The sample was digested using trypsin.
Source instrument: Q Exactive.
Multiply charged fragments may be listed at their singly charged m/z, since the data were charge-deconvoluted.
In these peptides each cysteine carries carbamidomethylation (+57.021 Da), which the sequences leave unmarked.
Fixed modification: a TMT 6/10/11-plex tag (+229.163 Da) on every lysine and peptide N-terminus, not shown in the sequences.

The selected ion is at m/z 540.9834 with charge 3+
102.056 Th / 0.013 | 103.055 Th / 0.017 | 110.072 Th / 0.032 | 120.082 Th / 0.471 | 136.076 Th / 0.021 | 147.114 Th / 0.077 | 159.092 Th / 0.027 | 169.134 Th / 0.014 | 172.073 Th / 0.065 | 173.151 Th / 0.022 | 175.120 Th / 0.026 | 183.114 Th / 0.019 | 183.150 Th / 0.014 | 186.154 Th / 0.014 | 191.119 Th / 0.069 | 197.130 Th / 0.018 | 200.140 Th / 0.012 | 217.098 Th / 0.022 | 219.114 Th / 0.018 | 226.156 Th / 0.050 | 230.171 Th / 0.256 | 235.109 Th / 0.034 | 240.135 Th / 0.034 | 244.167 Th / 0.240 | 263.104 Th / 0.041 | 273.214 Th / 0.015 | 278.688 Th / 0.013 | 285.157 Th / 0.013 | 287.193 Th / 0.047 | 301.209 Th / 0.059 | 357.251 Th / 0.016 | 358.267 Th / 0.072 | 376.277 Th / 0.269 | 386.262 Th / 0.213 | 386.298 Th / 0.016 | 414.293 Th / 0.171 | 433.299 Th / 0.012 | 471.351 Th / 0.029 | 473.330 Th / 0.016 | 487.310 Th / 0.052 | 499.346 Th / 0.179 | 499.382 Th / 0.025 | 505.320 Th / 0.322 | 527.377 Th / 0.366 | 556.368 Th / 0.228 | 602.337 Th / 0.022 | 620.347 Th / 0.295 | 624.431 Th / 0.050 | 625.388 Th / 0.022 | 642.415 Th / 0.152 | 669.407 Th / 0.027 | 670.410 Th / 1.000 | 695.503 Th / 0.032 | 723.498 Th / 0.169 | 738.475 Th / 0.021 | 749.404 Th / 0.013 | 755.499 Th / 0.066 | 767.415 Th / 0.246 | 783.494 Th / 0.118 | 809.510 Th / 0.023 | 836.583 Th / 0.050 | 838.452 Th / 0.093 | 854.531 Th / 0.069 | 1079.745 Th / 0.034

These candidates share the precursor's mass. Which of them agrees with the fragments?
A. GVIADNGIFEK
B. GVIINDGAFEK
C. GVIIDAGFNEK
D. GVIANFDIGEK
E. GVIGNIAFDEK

Best fit: E
Matches (b and y ions) = 5 for A, 5 for B, 5 for C, 5 for D and 12 for E.

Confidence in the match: confident, 99%
What each peak is: 102.056 -> imm. E, 120.082 -> imm. F, 172.073 -> internal-GN, 191.119 -> internal-AF-CO, 219.114 -> internal-AF, 230.171 -> whole tag, 235.109 -> internal-FD-CO, 263.104 -> internal-FD, 285.157 -> internal-IGN, 287.193 -> b1, 358.267 -> a2, 376.277 -> y1, 386.262 -> b2, 471.351 -> a3, 487.310 -> y2-H2O, 499.346 -> b3, 505.320 -> y2, 556.368 -> b4, 602.337 -> y3-H2O, 620.347 -> y3, 642.415 -> a5, 670.410 -> b5, 749.404 -> y4-H2O, 755.499 -> a6, 767.415 -> y4, 783.494 -> b6, 838.452 -> y5, 854.531 -> b7